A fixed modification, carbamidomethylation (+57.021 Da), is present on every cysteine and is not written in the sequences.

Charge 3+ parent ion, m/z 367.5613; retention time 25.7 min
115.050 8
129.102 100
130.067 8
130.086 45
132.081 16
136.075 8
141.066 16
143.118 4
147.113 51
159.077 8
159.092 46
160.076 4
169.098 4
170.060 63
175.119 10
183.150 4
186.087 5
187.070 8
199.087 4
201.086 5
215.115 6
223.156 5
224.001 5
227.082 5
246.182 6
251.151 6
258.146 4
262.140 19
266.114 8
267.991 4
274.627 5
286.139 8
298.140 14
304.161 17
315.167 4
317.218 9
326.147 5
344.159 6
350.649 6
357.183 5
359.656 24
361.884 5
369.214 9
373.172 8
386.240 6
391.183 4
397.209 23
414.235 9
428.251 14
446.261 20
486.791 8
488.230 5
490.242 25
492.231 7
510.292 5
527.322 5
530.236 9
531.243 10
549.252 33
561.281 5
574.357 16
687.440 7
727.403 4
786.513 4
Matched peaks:
129.102 y1-H2O
130.086 y1-NH3
147.113 y1
169.098 b2-NH3
246.182 y2
286.139 int GEV
298.140 b3-NH3
315.167 b3
317.218 y3
361.884 precursor-NH3^3+
386.240 a4
397.209 b4-NH3
414.235 b4
428.251 b8^2+
446.261 y4
486.791 y9^2+
510.292 b5-NH3
527.322 b5
574.357 y5
687.440 y6
786.513 y7
Sequence: KGEVIKEAVK [very strong]
Modified residues: none; Elemental formula: C49H89N13O15; Theoretical neutral mass: 1099.6601 Da; Precursor error: +1.8 ppm; Intensity explained: 44%; Backbone bonds with an ion: 8 of 9; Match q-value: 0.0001

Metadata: The sample derives from Bombyx mori. Peptides were produced with trypsin as the protease. Spectra from Orbitrap Exploris 480, fragmentation method HCD.